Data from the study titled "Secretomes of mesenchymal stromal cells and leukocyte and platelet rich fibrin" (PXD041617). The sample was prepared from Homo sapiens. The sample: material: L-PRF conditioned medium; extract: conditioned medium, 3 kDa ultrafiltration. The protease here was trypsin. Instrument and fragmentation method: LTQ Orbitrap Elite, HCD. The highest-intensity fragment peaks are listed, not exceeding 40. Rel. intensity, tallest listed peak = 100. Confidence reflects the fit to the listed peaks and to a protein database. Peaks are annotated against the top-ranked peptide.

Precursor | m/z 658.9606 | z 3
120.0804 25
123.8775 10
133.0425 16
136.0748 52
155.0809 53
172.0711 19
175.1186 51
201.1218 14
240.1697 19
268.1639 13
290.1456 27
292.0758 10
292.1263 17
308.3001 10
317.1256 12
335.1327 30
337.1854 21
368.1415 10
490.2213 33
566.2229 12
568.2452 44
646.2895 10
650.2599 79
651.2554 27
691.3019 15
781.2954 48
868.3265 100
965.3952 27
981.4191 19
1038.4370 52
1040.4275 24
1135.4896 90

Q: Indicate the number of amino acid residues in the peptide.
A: A total of 18 residues.

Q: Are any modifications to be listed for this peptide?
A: Yes, the following: carbamidomethylation on C14.

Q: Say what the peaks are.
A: y1 at 175.1186, y2 at 290.1456, y4 at 490.2213, y5 at 650.2599, y6 at 781.2954, y7 at 868.3265, y8 at 981.4191, y9 at 1038.4370, y10 at 1135.4896, y10^2 at 568.2452, b2 at 172.0711, b3 at 335.1327, b3-H2O at 317.1256, b5-NH3 at 566.2229, internal PG at 155.0809, internal SL at 201.1218, internal LPG at 268.1639, internal MC[+57.0215] at 292.0758, internal FGS at 292.1263, imm F at 120.0804, imm C(cam) at 133.0425, imm Y at 136.0748

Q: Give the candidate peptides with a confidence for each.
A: NGYTFGSLPGLSMC[+57.0215]AEDR [99%]

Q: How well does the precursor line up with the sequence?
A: Theory gives m/z 658.9610; the error is then -0.6 ppm.